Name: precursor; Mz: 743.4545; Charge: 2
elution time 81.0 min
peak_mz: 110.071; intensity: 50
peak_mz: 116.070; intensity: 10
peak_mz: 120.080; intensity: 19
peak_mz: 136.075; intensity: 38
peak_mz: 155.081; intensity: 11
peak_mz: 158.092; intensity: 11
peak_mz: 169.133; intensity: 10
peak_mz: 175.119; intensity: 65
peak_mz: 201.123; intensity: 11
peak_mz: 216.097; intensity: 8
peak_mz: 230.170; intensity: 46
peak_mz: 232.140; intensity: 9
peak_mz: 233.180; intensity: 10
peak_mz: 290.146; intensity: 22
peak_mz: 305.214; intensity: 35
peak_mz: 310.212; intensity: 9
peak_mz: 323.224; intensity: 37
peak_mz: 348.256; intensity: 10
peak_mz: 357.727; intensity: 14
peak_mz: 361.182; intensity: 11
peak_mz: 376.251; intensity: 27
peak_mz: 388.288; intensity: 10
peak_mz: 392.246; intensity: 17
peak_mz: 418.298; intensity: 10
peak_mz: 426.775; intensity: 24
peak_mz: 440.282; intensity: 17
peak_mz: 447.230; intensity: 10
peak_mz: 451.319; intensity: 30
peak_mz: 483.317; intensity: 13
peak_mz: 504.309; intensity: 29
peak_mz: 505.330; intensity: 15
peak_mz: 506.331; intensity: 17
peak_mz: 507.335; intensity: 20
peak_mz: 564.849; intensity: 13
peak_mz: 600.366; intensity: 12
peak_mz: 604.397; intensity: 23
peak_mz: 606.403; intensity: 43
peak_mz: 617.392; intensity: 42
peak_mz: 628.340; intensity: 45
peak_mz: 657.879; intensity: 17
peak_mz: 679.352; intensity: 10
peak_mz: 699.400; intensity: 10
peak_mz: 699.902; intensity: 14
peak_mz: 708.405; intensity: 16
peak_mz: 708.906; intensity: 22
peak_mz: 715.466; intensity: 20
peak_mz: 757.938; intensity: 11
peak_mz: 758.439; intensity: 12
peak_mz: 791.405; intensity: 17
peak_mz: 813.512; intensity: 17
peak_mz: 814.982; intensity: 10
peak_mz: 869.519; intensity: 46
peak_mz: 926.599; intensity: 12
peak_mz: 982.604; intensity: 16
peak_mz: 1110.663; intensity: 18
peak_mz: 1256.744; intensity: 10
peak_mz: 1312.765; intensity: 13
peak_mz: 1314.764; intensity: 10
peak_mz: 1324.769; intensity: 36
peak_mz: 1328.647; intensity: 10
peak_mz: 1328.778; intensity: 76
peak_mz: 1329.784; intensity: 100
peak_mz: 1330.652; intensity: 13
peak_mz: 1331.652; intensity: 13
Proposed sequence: (tmtpro)-AQLPVLLQSGR - 99%
Modified residues: a TMTpro tag on the N-terminus; Chemical formula: C60[13C]7H117N17[15N]2O18; Calculated monoisotopic mass: 1484.9000 Da; Precursor mass error: -3.7 ppm; Explained intensity: 26%; Source protein: Collagen alpha-1(XXI) chain (COL21A1, Q96P44)
Assignments: 158.092 y1-NH3, 175.119 y1, 232.140 y2, 305.214 cleaved tag, 310.212 int LPV, 348.256 a1, 376.251 b1, 447.230 y4, 504.309 b2, 600.366 b3-NH3, 617.392 b3, 813.512 b5, 869.519 y8, 926.599 b6, 982.604 y9, 1110.663 y10

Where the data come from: Species: Homo sapiens. Protease: trypsin. Acquisition: HCD on Orbitrap Exploris 480.